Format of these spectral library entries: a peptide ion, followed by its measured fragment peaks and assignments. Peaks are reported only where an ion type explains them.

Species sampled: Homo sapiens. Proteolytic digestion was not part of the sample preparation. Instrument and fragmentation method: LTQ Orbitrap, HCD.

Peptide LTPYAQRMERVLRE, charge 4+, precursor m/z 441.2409
(136.075, 13) [imm Y],
(187.144, 24) [a2],
(215.138, 13) [b2],
(233.127, 17) [PY-28 internal],
(261.122, 4) [PY internal],
(336.710, 5) [y5(2+)],
(387.707, 6) [y12(4+)],
(387.958, 3) [y12(4+) 13C],
(429.902, 10) [y10(3+)],
(466.750, 3) [y7(2+)],
(484.256, 36) [y11(3+)],
(516.313, 5) [y4],
(516.607, 100) [y12(3+)],
(550.288, 8) [y13(3+)],
(600.318, 6) [y9-17(2+)],
(635.836, 28) [y10-17(2+)],
(644.346, 5) [y10(2+)],
(717.368, 34) [y11-17(2+)],
(725.881, 4) [y11(2+)],
(765.895, 3) [y12-17(2+)]
Chance of being right: 0.99

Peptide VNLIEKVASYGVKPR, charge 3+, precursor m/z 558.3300
(136.075, 100) [imm Y],
(159.076, 9) [AS internal],
(186.123, 14) [a2],
(197.091, 20) [b2-17],
(200.139, 20) [NL-28 internal],
(214.118, 83) [b2],
(226.154, 8) [KP internal],
(228.133, 16) [NL internal],
(272.171, 19) [y2],
(278.681, 11) [y5(2+)],
(327.201, 37) [b3],
(357.213, 10) [EKV internal],
(360.211, 9) [y6(2+)],
(400.265, 18) [y3],
(487.292, 11) [y13(3+)],
(488.781, 12) [y9(2+)],
(499.335, 10) [y4],
(525.306, 12) [y14(3+)],
(525.637, 14) [y14(3+) 13C],
(552.828, 31) [y10(2+)],
(556.354, 47) [y5],
(608.341, 12) [y11-18(2+)],
(617.350, 34) [y11(2+)],
(673.891, 43) [y12(2+)],
(719.418, 27) [y6],
(730.433, 39) [y13(2+)],
(787.455, 27) [y14(2+)],
(806.450, 41) [y7],
(877.486, 77) [y8],
(976.555, 51) [y9],
(1104.644, 13) [y10],
(1233.688, 14) [y11]
Chance of being right: 0.99

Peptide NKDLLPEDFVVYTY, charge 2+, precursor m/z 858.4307
(120.080, 73) [imm F],
(136.075, 100) [imm Y],
(182.080, 24) [y1],
(226.117, 18) [b2-17],
(265.116, 32) [y2-18],
(283.127, 36) [y2],
(342.127, 32) [PED internal],
(358.171, 19) [b3],
(471.256, 23) [b4],
(489.195, 40) [PEDF internal],
(584.339, 26) [b5],
(588.264, 38) [PEDFV internal],
(1072.527, 29) [b9],
(1171.598, 43) [b10]
Chance of being right: 0.99

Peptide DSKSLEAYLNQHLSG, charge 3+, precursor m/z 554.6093
(110.071, 13) [imm H],
(136.075, 100) [imm Y],
(163.071, 7) [y2],
(173.128, 3) [SL-28 internal],
(201.123, 4) [SL internal],
(207.112, 6) [y4(2+)],
(223.155, 3) [HL-28 internal],
(228.134, 2) [LN internal],
(251.149, 14) [HL internal],
(266.124, 3) [QH internal],
(313.150, 4) [b3-18],
(331.161, 3) [b3],
(366.179, 3) [b7(2+)],
(379.208, 3) [QHL internal],
(380.167, 20) [NQH internal],
(384.703, 3) [y7(2+)],
(395.202, 3) [y4-18],
(400.182, 5) [b4-18],
(401.203, 5) [SLEA internal],
(413.213, 18) [y4],
(418.192, 3) [b4],
(493.250, 24) [LNQH internal],
(513.267, 4) [b5-18],
(523.262, 4) [y5-18],
(524.243, 4) [y5-17],
(531.276, 4) [b5],
(541.273, 5) [y5],
(638.287, 5) [y6-17],
(642.308, 5) [b6-18],
(655.315, 28) [y6],
(660.318, 15) [b6],
(703.362, 3) [a7],
(713.345, 15) [b7-18],
(731.356, 35) [b7],
(751.373, 3) [y7-17],
(768.399, 18) [y7],
(866.423, 3) [a8],
(876.409, 8) [b8-18],
(894.418, 16) [b8],
(931.462, 4) [y8]
Chance of being right: 0.99